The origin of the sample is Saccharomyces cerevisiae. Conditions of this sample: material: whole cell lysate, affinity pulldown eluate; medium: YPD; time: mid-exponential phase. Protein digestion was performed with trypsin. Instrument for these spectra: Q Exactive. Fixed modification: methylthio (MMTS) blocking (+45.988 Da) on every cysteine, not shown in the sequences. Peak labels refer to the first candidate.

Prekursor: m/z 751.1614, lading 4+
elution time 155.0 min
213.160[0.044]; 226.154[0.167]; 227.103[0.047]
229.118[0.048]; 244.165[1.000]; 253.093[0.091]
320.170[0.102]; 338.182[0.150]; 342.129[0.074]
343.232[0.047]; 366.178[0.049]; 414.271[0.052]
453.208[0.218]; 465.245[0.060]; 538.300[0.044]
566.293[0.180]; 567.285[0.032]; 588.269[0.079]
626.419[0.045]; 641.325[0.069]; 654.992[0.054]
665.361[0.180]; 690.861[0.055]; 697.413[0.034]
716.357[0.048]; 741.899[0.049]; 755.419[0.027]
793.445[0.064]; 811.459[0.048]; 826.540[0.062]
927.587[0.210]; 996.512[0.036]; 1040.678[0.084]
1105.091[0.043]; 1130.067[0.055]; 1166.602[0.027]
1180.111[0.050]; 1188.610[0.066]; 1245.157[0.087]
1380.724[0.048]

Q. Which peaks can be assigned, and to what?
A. 213.16 (IV internal) | 226.15 (y2-H2O) | 227.10 (PE internal) | 229.12 (DI internal) | 244.17 (y2) | 253.09 (HD internal) | 320.17 (b3-H2O) | 338.18 (b3) | 342.13 (PED internal) | 343.23 (y3) | 366.18 (LHD internal) | 414.27 (y4) | 453.21 (b4) | 465.25 (HDIV internal) | 538.30 (a5) | 566.29 (b5) | 588.27 (PEDFV internal) | 626.42 (y6) | 641.33 (b11(2+)) | 665.36 (b6) | 690.86 (b12(2+)) | 697.41 (y13(2+)) | 793.45 (b7) | 811.46 (y15(2+)) | 826.54 (y8) | 927.59 (y9) | 1040.68 (y10) | 1105.09 (y20(2+)) | 1130.07 (b20-H2O(2+)) | 1188.61 (b21(2+)) | 1245.16 (b22(2+)) | 1380.72 (b12)

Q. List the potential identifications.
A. SLHDIVKPEDFVLN[+0.9840]SEHLTTVLVAVPK
Conf.: 0.95

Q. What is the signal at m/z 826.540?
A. The m/z 826.540 peak is y8, meaning the last 8 residues (TVLVAVPK), charge 1+.

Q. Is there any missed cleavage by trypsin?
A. Zero missed sites.